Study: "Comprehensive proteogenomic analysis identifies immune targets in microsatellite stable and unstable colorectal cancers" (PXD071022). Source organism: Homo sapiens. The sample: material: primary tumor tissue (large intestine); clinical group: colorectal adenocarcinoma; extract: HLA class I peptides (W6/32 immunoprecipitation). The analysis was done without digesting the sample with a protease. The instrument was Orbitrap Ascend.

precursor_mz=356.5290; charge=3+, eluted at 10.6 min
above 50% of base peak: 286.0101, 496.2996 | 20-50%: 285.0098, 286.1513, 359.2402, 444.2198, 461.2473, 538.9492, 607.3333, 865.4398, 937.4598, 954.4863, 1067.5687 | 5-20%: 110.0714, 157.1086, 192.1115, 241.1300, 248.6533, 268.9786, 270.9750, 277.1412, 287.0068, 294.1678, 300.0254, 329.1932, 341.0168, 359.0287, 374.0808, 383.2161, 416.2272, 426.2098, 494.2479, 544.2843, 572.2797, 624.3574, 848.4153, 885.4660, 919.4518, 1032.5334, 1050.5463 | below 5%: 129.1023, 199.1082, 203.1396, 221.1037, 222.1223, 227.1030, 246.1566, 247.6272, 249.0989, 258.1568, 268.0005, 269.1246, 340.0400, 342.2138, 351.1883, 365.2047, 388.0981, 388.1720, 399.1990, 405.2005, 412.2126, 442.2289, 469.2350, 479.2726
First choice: REASQHRAL (99%)
Mods: none; Elemental formula: C43H74N18O14; Error: +1.9 ppm; Matched intensity: 44%; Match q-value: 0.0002; Protein: Guanine nucleotide exchange factor DBS (MCF2L, O15068); Species: Homo sapiens; Neutral mass: 1066.565 Da
Assigned peaks: y4 at 496.2996, b2 at 286.1513, y5-NH3 at 607.3333, b7 at 865.4398, precursor at 1067.5687, y3 at 359.2402, b4 at 444.2198, b8-NH3 at 919.4518, b5 at 572.2797, a3 at 329.1932, b4-H2O at 426.2098, Imm-H at 110.0714, a4 at 416.2272, y4²⁺ at 248.6533, a5 at 544.2843, y5 at 624.3574, b7-NH3 at 848.4153, y3-NH3 at 342.2138, b2-NH3 at 269.1246, y4-NH3 at 479.2726, a2 at 258.1568, y2 at 203.1396, HRA internal at 365.2047